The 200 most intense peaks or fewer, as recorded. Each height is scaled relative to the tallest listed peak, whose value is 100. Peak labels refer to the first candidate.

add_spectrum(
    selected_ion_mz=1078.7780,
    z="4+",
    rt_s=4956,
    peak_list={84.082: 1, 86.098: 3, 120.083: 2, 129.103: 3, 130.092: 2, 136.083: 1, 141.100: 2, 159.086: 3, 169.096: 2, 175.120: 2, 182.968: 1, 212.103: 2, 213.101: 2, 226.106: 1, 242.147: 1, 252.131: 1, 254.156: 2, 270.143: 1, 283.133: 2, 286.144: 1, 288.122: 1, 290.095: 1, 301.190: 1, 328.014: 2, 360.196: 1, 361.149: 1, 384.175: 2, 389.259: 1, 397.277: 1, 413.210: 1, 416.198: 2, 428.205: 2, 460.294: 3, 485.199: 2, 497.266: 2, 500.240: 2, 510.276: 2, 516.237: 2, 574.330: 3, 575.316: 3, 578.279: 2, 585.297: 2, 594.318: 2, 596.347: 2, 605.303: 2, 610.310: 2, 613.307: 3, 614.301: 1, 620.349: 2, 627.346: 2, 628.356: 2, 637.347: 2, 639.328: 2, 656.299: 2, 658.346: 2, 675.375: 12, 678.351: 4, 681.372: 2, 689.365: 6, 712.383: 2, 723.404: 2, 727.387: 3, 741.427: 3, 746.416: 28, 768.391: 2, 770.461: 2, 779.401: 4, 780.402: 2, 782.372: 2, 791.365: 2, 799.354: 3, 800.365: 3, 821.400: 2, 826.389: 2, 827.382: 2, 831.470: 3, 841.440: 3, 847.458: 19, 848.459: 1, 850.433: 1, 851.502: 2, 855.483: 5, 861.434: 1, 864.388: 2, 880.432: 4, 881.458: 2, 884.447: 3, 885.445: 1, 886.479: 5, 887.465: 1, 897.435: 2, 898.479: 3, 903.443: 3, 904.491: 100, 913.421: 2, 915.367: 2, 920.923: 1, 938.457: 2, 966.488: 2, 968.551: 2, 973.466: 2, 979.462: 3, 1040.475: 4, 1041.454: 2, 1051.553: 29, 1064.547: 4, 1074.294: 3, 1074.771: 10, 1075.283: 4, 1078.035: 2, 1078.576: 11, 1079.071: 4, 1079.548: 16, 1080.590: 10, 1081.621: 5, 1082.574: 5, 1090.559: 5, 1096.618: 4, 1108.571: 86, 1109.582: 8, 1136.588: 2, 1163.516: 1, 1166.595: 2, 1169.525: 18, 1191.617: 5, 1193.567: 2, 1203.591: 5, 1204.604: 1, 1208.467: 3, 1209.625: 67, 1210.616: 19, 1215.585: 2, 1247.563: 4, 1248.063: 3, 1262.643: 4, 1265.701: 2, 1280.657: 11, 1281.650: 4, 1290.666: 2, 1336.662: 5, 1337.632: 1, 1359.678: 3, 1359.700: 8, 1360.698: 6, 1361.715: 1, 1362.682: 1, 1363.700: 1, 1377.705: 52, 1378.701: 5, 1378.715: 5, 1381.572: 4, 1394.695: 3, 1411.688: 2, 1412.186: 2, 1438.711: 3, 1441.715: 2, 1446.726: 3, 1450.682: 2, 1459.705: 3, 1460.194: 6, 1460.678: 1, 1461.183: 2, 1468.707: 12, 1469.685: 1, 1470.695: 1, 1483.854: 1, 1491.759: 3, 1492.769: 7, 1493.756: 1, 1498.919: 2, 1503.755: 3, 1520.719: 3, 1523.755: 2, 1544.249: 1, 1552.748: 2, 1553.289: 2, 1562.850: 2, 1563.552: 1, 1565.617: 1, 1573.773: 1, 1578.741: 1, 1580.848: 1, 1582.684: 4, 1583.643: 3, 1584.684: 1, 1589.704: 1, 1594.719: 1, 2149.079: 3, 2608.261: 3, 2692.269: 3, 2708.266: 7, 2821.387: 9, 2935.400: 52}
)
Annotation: 175.120 = y1 | 389.259 = y3 | 460.294 = y4 | 574.330 = y5 | 675.375 = y6 | 746.416 = y7 | 847.458 = y8 | 904.491 = y9 | 1051.553 = y10 | 1108.571 = y11 | 1209.625 = y12 | 1280.657 = y13 | 1377.705 = y14 | 689.365 = y14^2+ | 1491.759 = y15 | 1523.755 = y29^2+ | 678.351 = b6 | 779.401 = b7 | 880.432 = b8 | 1040.475 = b9 | 1169.525 = b10 | 1381.572 = b12 | 1582.684 = b14 | 1247.563 = b22^2+ | 2708.266 = b24 | 903.443 = b24^3+ | 2821.387 = b25 | 2935.400 = b26 | 658.346 = y6-17 | 886.479 = y9-18 | 887.465 = y9-17 | 1090.559 = y11-18 | 1191.617 = y12-18 | 1262.643 = y13-18 | 1359.700 = y14-18 | 497.266 = b5-18 | 1565.617 = b14-17 | 1459.705 = b26-17^2+ | 1074.294 = prec-18^4+ | 169.096 = internal-PA | 212.103 = internal-NP | 270.143 = internal-PAT | 485.199 = internal-PDSNA | 84.082 = K-17 immonium | 86.098 = L/I immonium | 120.083 = F immonium | 780.402 = b7 isotope | 848.459 = y8 isotope | 1109.582 = y11 isotope | 1248.063 = b22^2+ isotope | 1281.650 = y13 isotope | 1360.698 = y14-18 isotope | 1378.701 = y14 isotope | 1378.715 = y14 isotope
Suggested sequence: LKDGTYTTC[+57.0215]EPDSNAWQLKGNNITLNPATGFGTATNATLR
ID confidence: near certain
Mods: carbamidomethylation on C9
Elemental formula: C185H291N53O64S
Theoretical neutral mass: 4311.0866 Da
Matched intensity: 64%
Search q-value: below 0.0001
Measured neutral mass: 4311.083 Da

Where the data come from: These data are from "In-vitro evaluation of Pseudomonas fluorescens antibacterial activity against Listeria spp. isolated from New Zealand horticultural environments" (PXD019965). The sample was taken from Pseudomonas fluorescens. Experimental condition: material: cells; medium: BHI broth; time: 24 h growth; extract: whole-cell lysate, tryptic digest. For digestion, trypsin was used. MS/MS acquired on TripleTOF 6600.